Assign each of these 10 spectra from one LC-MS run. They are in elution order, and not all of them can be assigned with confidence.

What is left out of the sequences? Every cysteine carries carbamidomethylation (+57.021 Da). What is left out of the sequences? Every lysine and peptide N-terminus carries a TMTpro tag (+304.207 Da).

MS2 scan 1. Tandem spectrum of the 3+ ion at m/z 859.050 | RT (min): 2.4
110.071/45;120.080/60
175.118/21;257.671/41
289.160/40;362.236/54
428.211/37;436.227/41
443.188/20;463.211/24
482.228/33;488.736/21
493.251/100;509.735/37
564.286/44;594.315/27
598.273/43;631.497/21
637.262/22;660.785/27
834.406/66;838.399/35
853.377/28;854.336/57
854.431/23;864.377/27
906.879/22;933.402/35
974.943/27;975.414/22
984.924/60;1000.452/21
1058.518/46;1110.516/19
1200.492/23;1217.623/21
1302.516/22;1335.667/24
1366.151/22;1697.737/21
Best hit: GPTCNEFTGQ[Deamidated]CHCRAGFGGR selected as M+1
Probability: 85%
Calculated mass: 2573.1283 Da
Backbone bonds with an ion: 8 of 19
Protein's organism: Homo sapiens
Matched peaks: 493.251: y5; 834.406: b5; 120.080: imm. F; 362.236: b1; 110.071: imm. H; 564.286: y6; 436.227: y4; 289.160: y3; 1000.452: y9-NH3; 175.118: y1; 1110.516: b7

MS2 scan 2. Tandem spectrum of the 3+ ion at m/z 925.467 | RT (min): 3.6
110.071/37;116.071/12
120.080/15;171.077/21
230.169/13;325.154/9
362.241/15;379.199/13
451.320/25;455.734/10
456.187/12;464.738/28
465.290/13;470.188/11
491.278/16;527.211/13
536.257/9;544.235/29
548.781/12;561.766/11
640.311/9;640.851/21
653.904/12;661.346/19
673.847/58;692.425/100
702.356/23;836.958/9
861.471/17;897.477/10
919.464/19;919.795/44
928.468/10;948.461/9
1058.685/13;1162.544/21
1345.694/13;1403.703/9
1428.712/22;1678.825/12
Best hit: GEP[Oxidation]GPP[Oxidation]GPAGFAGP[Oxidation]P[Oxidation]GADGQP[Oxidation]GAK
Probability: 35%
Matched peaks: 692.425: y4; 673.847: y11^2; 919.795: precursor-NH3^3; 451.320: y1; 702.356: y12^2; 1428.712: b13; 171.077: internal P[Oxidation]G; 919.464: precursor-H2O^3; 661.346: b4; 491.278: b2; 120.080: imm. F; 527.211: internal P[Oxidation]P[Oxidation]GADG; 1678.825: y15; 470.188: internal P[Oxidation]P[Oxidation]GAD; 928.468: b7; 1403.703: y12

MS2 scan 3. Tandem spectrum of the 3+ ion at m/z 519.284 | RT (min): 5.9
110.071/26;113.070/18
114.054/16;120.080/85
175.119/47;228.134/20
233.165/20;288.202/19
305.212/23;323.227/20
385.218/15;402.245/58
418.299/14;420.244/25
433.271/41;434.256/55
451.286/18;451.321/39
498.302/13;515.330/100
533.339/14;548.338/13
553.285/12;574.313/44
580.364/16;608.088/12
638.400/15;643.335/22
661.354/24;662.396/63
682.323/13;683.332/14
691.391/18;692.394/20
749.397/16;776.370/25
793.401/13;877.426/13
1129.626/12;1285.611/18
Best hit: ER[Deamidated]SDTFINLR
Probability: 90%
Calculated mass: 1554.8327 Da
Backbone bonds with an ion: 7 of 9
Protein's organism: Homo sapiens
Matched peaks: 515.330: y4; 120.080: imm. F; 662.396: y5; 402.245: y3; 434.256: b1; 175.119: y1; 574.313: b2-NH3; 776.370: b4-NH3; 305.212: cleaved tag; 228.134: internal IN; 288.202: y2; 385.218: y3-NH3; 877.426: b5-NH3; 498.302: y4-NH3; 793.401: b4; 553.285: y9-NH3^2

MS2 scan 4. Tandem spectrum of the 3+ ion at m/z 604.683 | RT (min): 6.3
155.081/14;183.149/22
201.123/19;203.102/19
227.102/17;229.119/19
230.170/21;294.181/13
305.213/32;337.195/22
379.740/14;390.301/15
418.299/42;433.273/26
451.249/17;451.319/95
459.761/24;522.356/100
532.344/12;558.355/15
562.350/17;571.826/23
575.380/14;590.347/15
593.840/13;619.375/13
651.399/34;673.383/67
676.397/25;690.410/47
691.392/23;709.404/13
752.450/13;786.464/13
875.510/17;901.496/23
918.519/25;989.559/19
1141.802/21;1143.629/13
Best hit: IR[Deamidated]DIDAATEAK
Probability: 90%
Calculated mass: 1811.0286 Da
Backbone bonds with an ion: 9 of 10
Protein's organism: Homo sapiens
Matched peaks: 522.356: y2; 451.319: y1; 673.383: b3-NH3; 690.410: b3; 418.299: b1; 651.399: y3; 305.213: cleaved tag; 918.519: b5; 459.761: b5^2; 901.496: b5-NH3; 337.195: b3-NH3^2; 229.119: internal DI; 201.123: internal DI-CO; 989.559: b6; 451.249: b5-NH3^2; 558.355: b2-NH3; 390.301: a1; 575.380: b2; 1143.629: b8-H2O; 752.450: y4; 786.464: b4-NH3

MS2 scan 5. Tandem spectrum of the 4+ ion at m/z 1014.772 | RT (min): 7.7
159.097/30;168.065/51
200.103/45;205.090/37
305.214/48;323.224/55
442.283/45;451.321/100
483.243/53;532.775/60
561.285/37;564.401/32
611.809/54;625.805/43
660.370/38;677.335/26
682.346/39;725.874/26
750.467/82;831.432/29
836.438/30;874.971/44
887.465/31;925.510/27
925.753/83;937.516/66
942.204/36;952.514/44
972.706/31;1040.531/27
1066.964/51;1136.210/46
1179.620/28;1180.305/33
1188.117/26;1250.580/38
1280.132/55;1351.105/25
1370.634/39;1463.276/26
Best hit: HHQEEVGELLGQIQGSGAAQ[Deamidated]AQM[Oxidation]QAETRDALK
Probability: 30%
Lower-ranked matches: HHQEEVGELLGQIQ[Deamidated]GSGAAQAQM[Oxidation]QAETRDALK (prob. 30%); HHQEEVGELLGQIQGSGAAQAQ[Deamidated]M[Oxidation]QAETRDALK (prob. 15%); HHQEEVGELLGQIQGSGAAQAQM[Oxidation]Q[Deamidated]AETRDALK (prob. 10%)
Protein's organism: Homo sapiens
Matched peaks under the best match: 451.321: y1; 750.467: y4; 532.775: b6^2; 483.243: b5^2; 305.214: cleaved tag; 200.103: internal GAA; 625.805: b8^2; 682.346: b9^2; 561.285: b7^2; 564.401: y2; 836.438: b4; 831.432: b12^2; 1040.531: y17-NH3^2; 1188.117: b20^2

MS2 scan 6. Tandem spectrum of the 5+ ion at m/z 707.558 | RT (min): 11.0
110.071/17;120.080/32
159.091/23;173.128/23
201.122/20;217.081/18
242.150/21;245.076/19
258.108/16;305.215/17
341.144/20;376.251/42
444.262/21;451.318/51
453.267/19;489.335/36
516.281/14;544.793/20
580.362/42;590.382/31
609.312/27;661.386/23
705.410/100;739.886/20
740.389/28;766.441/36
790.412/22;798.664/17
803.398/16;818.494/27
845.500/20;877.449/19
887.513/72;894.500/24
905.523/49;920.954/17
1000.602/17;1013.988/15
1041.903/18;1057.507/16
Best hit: AITDLSLQ[Deamidated]ETSADEMTFREGHQWEK selected as M+2
Probability: 75%
Lower-ranked matches: AITDLSLQETSADEMTFREGHQWEK selected as M+3 (prob. 10%)
The extra dalton could be deamidation or an isotope peak.
Protein's organism: Homo sapiens
Matched peaks under the best match: 705.410: b4; 887.513: b6-H2O; 451.318: y1; 905.523: b6; 376.251: b1; 580.362: y2; 766.441: y3; 489.335: b2; 120.080: imm. F; 590.382: b3; 818.494: b5; 609.312: y7^2; 894.500: y4; 159.091: imm. W; 173.128: internal LS-CO; 544.793: y6^2; 201.122: internal LS; 245.076: internal DE; 217.081: internal TD; 1000.602: b7-H2O; 110.071: imm. H; 305.215: cleaved tag; 516.281: y5^2

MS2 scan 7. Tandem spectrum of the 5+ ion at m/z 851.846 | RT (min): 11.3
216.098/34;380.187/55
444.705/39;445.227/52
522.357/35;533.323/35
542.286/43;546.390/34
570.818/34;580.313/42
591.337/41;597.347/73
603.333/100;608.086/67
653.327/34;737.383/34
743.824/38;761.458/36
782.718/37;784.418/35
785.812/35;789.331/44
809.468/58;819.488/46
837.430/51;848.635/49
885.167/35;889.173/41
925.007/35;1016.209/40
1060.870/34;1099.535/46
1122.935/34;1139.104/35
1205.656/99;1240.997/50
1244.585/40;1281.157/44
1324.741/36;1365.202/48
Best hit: GSYM[Oxidation]EVEDNRSQVETDDLILKPGVVHVIDVDR selected as M+3
Probability: 15%
Lower-ranked matches: GSYM[Oxidation]EVEDN[Deamidated]RSQVETDDLILKPGVVHVIDVDR selected as M+2 (prob. 15%)
The extra dalton could be deamidation or an isotope peak.
Matched peaks under the best match: 603.333: y11^2; 1205.656: y11; 819.488: y12^2

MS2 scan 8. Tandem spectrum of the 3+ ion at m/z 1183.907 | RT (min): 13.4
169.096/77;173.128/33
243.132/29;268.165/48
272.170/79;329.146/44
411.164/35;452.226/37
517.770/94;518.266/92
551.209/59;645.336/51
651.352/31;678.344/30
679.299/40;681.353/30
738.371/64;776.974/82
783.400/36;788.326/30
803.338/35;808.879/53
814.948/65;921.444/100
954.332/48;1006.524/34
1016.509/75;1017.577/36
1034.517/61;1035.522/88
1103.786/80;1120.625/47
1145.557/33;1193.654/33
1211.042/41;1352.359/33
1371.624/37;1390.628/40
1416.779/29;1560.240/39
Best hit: ACSPSNIPAVIITDMGTQEDGALEETQGSPR selected as M+1
Probability: 30%
Lower-ranked matches: ACSPSNIPAVIITDMGTQ[Deamidated]EDGALEETQGSPR (prob. 10%)
Matched peaks under the best match: 921.444: b6; 518.266: b2-H2O; 1035.522: b7 iso1; 272.170: y2; 1016.509: y9; 1034.517: b7; 645.336: y6; 268.165: internal PAV; 1371.624: y13-NH3

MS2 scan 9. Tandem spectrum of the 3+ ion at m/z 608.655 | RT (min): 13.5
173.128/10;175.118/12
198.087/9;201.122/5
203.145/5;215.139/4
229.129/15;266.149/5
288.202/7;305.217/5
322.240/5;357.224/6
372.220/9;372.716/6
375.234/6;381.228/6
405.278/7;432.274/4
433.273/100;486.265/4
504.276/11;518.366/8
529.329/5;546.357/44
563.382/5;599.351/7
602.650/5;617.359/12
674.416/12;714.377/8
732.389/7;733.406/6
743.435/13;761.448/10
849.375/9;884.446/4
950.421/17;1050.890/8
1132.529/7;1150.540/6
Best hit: unassigned

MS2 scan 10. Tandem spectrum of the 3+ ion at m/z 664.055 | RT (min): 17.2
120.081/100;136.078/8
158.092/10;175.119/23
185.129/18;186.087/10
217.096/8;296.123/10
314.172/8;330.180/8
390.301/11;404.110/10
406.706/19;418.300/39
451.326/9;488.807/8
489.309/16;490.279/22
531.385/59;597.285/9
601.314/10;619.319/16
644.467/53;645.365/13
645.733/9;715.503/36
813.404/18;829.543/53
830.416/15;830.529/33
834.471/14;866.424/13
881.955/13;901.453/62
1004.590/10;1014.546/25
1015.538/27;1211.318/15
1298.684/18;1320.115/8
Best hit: ILLANFLAQT[Dehydrated]EALMR
Probability: 85%
Calculated mass: 1989.1406 Da
Backbone bonds with an ion: 11 of 14
Protein's organism: Homo sapiens
Matched peaks: 120.081: imm. F; 901.453: y8; 531.385: b2; 644.467: b3; 829.543: b5; 418.300: b1; 715.503: b4; 1014.546: y9; 175.119: y1; 490.279: y4; 406.706: y7-H2O^2; 185.129: internal LA; 619.319: y5; 830.416: y7; 390.301: a1; 601.314: y5-H2O; 186.087: internal AN; 158.092: y1-NH3; 314.172: internal EAL

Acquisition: Sample from Homo sapiens. Post-mortem spinal cord tissue from C9orf72 ALS patients treated with the antisense oligonucleotide BIIB078, untreated C9orf72 ALS cases and controls was profiled by global proteomics to assess target engagement and proteome changes. Samples were TMT-multiplexed in two batches, each fractionated offline by high-pH reversed-phase chromatography. The sample: run type: fraction series; material: spinal cord tissue; extract: high-pH reversed-phase peptide fraction; fraction: 62. The proteins had been digested by trypsin. The fragmentation method was HCD, and the measurements were made on Orbitrap Astral.